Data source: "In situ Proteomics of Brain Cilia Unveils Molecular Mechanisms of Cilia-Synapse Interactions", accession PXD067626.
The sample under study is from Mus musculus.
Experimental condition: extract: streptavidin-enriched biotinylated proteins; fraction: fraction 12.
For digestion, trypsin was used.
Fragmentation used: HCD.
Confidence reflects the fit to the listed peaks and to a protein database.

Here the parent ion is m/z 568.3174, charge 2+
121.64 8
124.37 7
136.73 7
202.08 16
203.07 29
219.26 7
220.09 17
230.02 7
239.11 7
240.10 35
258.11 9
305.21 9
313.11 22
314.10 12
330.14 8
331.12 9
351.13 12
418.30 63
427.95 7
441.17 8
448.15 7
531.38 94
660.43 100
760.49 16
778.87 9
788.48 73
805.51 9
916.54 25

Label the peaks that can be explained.
660.43 = b3; 531.38 = b2; 788.48 = b4; 418.30 = b1; 240.10 = internal-EQ-H2O; 203.07 = y2-NH3; 916.54 = b5; 220.09 = y2; 202.08 = y2-H2O; 760.49 = a4; 331.12 = y3-NH3; 305.21 = cleaved tag; 258.11 = internal-EQ; 330.14 = y3-H2O

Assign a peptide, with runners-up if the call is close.
(tmtpro)-ILEQQNS
Match confidence: firm, 98%

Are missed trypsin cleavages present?
No missed cleavages.

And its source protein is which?
Septin-7 (Septin7, O55131), residues 416 to 422.